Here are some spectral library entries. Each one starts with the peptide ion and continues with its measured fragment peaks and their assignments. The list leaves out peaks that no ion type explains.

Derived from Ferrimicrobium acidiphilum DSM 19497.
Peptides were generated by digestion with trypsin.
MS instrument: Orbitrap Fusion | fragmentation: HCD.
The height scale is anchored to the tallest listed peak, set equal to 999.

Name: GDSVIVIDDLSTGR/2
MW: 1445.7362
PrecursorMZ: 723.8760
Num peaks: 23
159.114 23 SV-28 internal
185.164 46 VI-28 internal
187.106 35 SV internal
213.160 52 VI internal
242.077 97 b3-18
260.087 99 b3
331.160 59 a4
333.188 23 y3
341.145 226 b4-18
359.156 172 b4
420.221 54 y4
444.245 83 a5
454.228 90 b5-18
472.241 91 b5
533.304 131 y5
543.317 22 a6
553.299 31 b6-18
571.306 37 b6
648.331 157 y6
763.359 414 y7
876.444 779 y8
975.510 999 y9
1088.595 687 y10
Est. probability: 99%

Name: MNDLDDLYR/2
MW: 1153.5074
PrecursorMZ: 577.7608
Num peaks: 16
136.076 55 Imm-Y
175.119 149 y1
229.065 139 b2-17
230.078 66 ND internal
246.091 188 b2
338.184 128 y2
344.091 128 b3-17
361.119 252 b3
451.268 291 y3
566.296 399 y4
681.324 882 y5
794.408 522 y6
892.406 53 y7-17
909.435 999 y7
1006.451 199 y8-17
1023.476 696 y8
Est. probability: 99%

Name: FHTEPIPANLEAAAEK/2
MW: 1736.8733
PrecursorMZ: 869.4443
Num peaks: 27
147.112 24 y1
257.140 47 a2
276.155 41 y2
285.135 553 b2
368.172 47 b3-18
386.182 177 b3
418.232 31 y4
489.265 57 y5
497.215 137 b4-18
515.226 326 b4
707.345 44 b6-18
725.363 167 b6
731.398 32 y7
786.908 48 y15-18^2
795.911 185 y15^2
860.439 656 precursor-18^2
1013.525 495 y10
1223.661 999 y12
1249.611 38 b11
1320.653 35 b12
1334.696 75 y13-18
1352.703 261 y13
1391.693 49 b13
1435.740 99 y14-18
1453.749 634 y14
1462.740 37 b14
1591.766 38 b15
Est. probability: 99%